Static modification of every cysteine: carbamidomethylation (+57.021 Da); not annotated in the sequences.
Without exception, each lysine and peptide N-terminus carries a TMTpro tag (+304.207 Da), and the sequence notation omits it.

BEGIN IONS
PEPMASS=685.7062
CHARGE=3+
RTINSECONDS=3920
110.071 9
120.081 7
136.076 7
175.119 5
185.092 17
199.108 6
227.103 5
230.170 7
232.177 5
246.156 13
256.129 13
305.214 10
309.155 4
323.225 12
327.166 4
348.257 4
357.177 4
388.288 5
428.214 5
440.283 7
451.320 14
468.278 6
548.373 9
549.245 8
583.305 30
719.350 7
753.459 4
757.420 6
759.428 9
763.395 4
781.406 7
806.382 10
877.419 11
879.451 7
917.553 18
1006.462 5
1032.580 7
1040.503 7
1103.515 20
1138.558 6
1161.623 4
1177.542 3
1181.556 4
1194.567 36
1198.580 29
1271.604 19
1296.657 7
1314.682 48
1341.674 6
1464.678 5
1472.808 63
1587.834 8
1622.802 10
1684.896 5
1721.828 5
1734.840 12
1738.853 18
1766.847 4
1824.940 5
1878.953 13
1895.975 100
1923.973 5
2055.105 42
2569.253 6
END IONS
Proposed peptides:
1) YDPTIEDFYRK [99%]
Modifications: only the fixed ones; Elemental formula: C83[13C]14H145N17[15N]4O27; Precursor error: -0.1 ppm; Cleavages seen: 7 of 10; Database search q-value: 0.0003; Residues whose order the peaks leave open: P3-T4, F8-R10
Peak labels:
451.320  y1
917.553  y4
1032.580  y5
1161.623  y6
1472.808  y9
1587.834  y10
468.278  b1
583.305  b2
781.406  b4
1138.558  b7
753.459  y3-NH3
763.395  b4-H2O
440.283  a1
2055.105  precursor
120.081  immonium F
136.076  immonium Y
305.214  intact tag

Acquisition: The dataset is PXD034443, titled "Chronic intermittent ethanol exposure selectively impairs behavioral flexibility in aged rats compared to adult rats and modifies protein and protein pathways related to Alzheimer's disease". The origin of the sample is Rattus norvegicus. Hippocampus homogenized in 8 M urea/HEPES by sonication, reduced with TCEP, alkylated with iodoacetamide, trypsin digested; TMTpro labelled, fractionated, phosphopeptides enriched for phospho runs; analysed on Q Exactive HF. The sample: material: hippocampus; time: aged (70 weeks old at start); tmt mix: ethanol gavage and water gavage rats; fraction: 2. Proteins were subjected to digestion with trypsin. Source instrument: Q Exactive HF.